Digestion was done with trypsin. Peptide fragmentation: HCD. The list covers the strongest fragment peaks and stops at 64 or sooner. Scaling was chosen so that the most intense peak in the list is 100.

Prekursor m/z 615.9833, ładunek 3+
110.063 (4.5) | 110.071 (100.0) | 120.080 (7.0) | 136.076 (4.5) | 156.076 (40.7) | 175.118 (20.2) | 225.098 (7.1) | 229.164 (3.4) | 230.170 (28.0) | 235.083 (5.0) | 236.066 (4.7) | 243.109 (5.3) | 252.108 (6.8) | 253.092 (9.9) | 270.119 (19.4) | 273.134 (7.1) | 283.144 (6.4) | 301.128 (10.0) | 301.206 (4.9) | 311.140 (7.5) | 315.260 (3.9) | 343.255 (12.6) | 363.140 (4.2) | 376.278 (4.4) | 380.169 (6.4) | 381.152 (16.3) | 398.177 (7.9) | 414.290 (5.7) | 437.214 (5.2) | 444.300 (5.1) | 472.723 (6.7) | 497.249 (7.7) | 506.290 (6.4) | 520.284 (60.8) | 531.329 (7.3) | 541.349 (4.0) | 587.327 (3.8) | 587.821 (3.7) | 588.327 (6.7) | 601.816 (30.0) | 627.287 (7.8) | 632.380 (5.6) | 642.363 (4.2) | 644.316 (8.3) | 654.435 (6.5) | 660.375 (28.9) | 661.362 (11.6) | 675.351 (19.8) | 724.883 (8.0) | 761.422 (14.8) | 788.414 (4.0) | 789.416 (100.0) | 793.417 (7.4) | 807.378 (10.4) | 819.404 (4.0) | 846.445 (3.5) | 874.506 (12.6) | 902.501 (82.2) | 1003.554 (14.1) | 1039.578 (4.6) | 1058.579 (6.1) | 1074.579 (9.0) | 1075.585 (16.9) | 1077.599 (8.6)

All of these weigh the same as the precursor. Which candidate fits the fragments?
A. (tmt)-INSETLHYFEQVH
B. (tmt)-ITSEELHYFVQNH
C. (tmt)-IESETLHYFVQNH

B, namely (tmt)-ITSEELHYFVQNH. Matched b and y ions per candidate: 2 for A, 17 for B and 15 for C.

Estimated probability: 99%
Matched peaks: 110.071 -> imm(H), 120.080 -> imm(F), 136.076 -> imm(Y), 156.076 -> y1, 230.170 -> whole tag, 243.109 -> int. QN, 252.108 -> y2-H2O, 253.092 -> y2-NH3, 270.119 -> y2, 273.134 -> int. HY-CO, 283.144 -> int. YF-CO, 301.128 -> int. HY, 311.140 -> int. YF, 315.260 -> a1, 343.255 -> b1, 380.169 -> y3-H2O, 381.152 -> y3-NH3, 398.177 -> y3, 444.300 -> b2, 472.723 -> y7^2, 497.249 -> y4, 520.284 -> b7^2, 531.329 -> b3, 601.816 -> b8^2, 627.287 -> y5-NH3, 632.380 -> a4, 642.363 -> b4-H2O, 644.316 -> y5, 660.375 -> b4, 675.351 -> b9^2, 724.883 -> b10^2, 761.422 -> a5, 789.416 -> b5, 807.378 -> y6, 874.506 -> a6, 902.501 -> b6